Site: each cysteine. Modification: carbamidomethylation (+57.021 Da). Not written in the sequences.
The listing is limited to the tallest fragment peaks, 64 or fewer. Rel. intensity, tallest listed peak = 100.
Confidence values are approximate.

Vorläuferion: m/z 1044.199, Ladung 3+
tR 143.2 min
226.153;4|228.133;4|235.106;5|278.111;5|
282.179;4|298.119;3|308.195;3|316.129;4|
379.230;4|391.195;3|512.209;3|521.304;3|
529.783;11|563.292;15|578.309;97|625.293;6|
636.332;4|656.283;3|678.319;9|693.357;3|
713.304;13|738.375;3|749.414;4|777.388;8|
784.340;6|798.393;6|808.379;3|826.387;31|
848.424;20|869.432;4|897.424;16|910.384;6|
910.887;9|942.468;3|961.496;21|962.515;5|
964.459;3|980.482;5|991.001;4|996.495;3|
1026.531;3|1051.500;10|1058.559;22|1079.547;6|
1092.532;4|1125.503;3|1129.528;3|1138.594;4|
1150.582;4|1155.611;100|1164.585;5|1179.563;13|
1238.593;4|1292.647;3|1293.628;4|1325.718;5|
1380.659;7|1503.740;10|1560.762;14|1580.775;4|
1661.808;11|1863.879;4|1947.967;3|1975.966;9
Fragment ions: y_5 (563.292); y_6 (678.319); y_7 (777.388); y_8 (848.424); y_10 (1058.559); y_10^2+ (529.783); y_11 (1155.611); y_11^2+ (578.309); y_13 (1325.718); y_18^2+ (942.468); y_19^2+ (991.001); b_2 (235.106); b_4 (512.209); b_5 (625.293); b_6 (738.375); b_8 (980.482); b_9 (1079.547); b_10 (1150.582); b_18 (1975.966); y_11-NH3 (1138.594); a_18 (1947.967); int. PK (226.153); int. NL (228.133); int. YN (278.111); int. PIA (282.179); int. IPP (308.195); int. PPIA (379.230); int. YNL (391.195); int. PKGDEE (656.283)
Peptide: AYYNLLNQVAPKGDEEGIPPIAVDMSGLR [0.99]
Elemental formula: C139H220N36O44S
Monoisotopic mass: 3129.5805 Da
Matched intensity: 60%
Bond coverage: 15 of 28
Order taken from the database: A1-Y2, Y3-N4, N7-Q8, K12-E16, G17-I18, P20-I21, M25-R29

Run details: The origin of the sample is Sparus aurata. Sample conditions: material: skin mucus; treatment: hypoxia. Enzyme: trypsin. The mass spectrometer was Q Exactive.